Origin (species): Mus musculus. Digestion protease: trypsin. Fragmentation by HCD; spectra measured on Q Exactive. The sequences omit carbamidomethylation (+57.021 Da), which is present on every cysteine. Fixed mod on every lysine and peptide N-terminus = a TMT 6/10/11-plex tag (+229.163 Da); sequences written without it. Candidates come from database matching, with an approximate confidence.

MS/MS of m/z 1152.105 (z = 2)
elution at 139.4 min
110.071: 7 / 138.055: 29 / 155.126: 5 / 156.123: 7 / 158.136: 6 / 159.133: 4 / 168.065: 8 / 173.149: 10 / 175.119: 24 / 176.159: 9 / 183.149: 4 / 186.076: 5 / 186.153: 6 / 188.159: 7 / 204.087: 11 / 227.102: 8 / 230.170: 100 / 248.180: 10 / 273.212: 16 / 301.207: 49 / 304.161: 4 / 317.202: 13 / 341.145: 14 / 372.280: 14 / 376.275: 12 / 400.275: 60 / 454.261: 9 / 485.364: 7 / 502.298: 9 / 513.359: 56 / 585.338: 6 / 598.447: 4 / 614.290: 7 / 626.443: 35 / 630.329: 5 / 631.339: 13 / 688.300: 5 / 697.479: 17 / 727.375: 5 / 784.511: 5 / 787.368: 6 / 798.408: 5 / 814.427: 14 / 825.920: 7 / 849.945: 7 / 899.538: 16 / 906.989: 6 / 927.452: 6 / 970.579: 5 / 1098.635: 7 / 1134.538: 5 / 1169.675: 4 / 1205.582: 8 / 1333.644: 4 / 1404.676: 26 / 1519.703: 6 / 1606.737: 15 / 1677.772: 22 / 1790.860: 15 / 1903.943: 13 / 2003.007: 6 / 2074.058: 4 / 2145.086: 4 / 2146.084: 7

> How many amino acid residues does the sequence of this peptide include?
It contains 19 residues.

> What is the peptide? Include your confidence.
1. AVLLASDAQACTLEEVVER, probability 99%

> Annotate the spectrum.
{"230.170": "cleaved tag", "400.275": "b2", "513.359": "b3", "301.207": "b1", "626.443": "b4", "1404.676": "y12", "175.119": "y1", "1677.772": "y15", "697.479": "b5", "273.212": "a1", "899.538": "b7", "1606.737": "y14", "1790.860": "y16", "372.280": "a2", "631.339": "y5", "1903.943": "y17", "502.298": "y4", "1205.582": "y10", "485.364": "a3", "1098.635": "b9", "2003.007": "y18", "1519.703": "y13", "970.579": "b8", "1134.538": "y9", "784.511": "b6", "598.447": "a4", "1169.675": "b10", "304.161": "y2", "1333.644": "y11"}

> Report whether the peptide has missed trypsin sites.
No missed sites.

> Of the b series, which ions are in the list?
b1, b2, b3, b4, b5, b6, b7, b8, b9 and b10.

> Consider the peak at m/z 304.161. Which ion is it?
Ion: y2. m/z: 304.161. Corresponds to the last 2 residues (ER), charge 1+.

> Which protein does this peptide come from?
Inverted formin-2 (Inf2, Q0GNC1), residues 322 to 340.